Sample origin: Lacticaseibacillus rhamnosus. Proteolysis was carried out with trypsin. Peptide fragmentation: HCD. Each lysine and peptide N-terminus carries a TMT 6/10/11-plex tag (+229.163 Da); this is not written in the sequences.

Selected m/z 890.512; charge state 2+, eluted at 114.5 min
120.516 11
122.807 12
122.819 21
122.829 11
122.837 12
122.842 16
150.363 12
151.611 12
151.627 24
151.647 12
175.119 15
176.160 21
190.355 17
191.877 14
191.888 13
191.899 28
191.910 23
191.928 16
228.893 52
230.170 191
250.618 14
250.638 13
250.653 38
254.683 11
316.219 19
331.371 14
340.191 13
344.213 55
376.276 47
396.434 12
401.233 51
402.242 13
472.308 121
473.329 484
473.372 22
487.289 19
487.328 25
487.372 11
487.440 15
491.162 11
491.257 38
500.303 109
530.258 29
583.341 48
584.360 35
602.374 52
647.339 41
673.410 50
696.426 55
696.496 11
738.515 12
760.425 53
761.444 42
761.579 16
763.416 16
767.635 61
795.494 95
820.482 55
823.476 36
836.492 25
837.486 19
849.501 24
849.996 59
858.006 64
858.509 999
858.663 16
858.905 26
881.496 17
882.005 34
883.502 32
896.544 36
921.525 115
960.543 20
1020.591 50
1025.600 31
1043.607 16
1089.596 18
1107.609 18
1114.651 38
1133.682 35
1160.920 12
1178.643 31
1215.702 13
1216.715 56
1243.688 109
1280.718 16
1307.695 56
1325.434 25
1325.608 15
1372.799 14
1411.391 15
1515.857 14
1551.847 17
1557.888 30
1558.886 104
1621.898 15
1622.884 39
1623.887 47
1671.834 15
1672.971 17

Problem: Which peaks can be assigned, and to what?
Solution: 230.17 (tag ion), 316.22 (a1), 344.21 (b1), 376.28 (y1), 401.23 (b2), 472.31 (a3), 473.33 (y2), 500.30 (b3), 583.34 (b4-CH4SO), 584.36 (y3-H2O), 602.37 (y3), 647.34 (b4), 673.41 (y4), 696.43 (b5-CH4SO), 760.43 (b5), 795.49 (b6-CH4SO), 820.48 (y5), 858.51 (parent-CH4SO²⁺), 881.50 (parent-H2O²⁺), 882.01 (parent-NH3²⁺), 896.54 (b7-CH4SO), 921.53 (y6), 960.54 (b7), 1020.59 (y7), 1043.61 (b8-CH4SO), 1089.60 (b8-H2O), 1107.61 (b8), 1114.65 (b9-CH4SO), 1133.68 (y8), 1178.64 (b9), 1216.72 (y9-CH4SO), 1243.69 (b10-CH4SO), 1280.72 (y9), 1307.70 (b10), 1372.80 (y11-CH4SO)

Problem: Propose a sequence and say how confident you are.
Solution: NGVM[Oxidation]LVTFAEPK
How sure: 0.99
Could also be: n/a

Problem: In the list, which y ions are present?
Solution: y1, y2, y3, y4, y5, y6, y7, y8 and y9.

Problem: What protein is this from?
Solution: Tyrosine-protein kinase CpsD (CYJ91_08570, A0AAP8LVZ0), residues 22 to 33; number of other genes with the same peptide: 1.

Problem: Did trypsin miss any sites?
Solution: No, none.